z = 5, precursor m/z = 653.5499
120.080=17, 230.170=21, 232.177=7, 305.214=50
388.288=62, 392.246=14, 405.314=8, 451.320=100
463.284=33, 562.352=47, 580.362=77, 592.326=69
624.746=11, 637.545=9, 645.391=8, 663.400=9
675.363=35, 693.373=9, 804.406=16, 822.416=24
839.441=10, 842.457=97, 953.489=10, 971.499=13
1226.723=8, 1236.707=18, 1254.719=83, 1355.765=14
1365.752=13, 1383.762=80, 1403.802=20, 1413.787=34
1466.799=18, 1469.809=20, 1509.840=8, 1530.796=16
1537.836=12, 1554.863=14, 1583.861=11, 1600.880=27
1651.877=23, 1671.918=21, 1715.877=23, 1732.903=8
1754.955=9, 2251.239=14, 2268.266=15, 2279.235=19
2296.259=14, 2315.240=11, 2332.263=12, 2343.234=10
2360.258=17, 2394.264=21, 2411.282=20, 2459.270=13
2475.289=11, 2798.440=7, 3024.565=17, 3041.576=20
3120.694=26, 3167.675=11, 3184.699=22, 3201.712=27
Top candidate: (tmtpro)-SAETEK(tmtpro)EM(ox)ANMK(tmtpro)EEFEK(tmtpro)
Confidence: fair, 75%
Alternative assignments: (tmtpro)-SAETEK(tmtpro)EMANM(ox)K(tmtpro)EEFEK(tmtpro) - speculative, 20%
Positional isomers that this scan does not fully resolve.
Ions assigned (best match): {"451.32": "y(1) +K(tmtpro)", "580.36": "y(2) +E", "392.25": "b(1) +(tmtpro)-S", "463.28": "b(2) +A", "592.33": "b(3) +E", "693.37": "b(4) +T", "822.42": "b(5) +E", "1254.72": "b(6) +K(tmtpro)", "1383.76": "b(7) +E", "1530.80": "b(8) +M(ox)", "1715.88": "b(10) +AN", "2279.24": "b(12) +MK(tmtpro)", "562.35": "y(2)-H2O", "839.44": "y(4)-NH3", "675.36": "b(4)-H2O", "804.41": "b(5)-H2O", "1236.71": "b(6)-H2O", "1365.75": "b(7)-H2O", "1466.80": "b(8)-CH4SO", "1537.84": "b(9)-CH4SO", "1651.88": "b(10)-CH4SO", "1226.72": "a(6)", "1355.77": "a(7)", "645.39": "internal TEK(tmtpro)-H2O", "663.40": "internal TEK(tmtpro)", "120.08": "F immonium", "305.21": "tag ion"}

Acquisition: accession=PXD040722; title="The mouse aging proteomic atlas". Species sampled: Mus musculus. Sample conditions: strain: C57BL/6J; genotype: wild type; mixed in run: ages 6, 15, 24 and 30 months. Digestion was done with trypsin. Measurements were performed with Orbitrap Fusion Lumos as the instrument.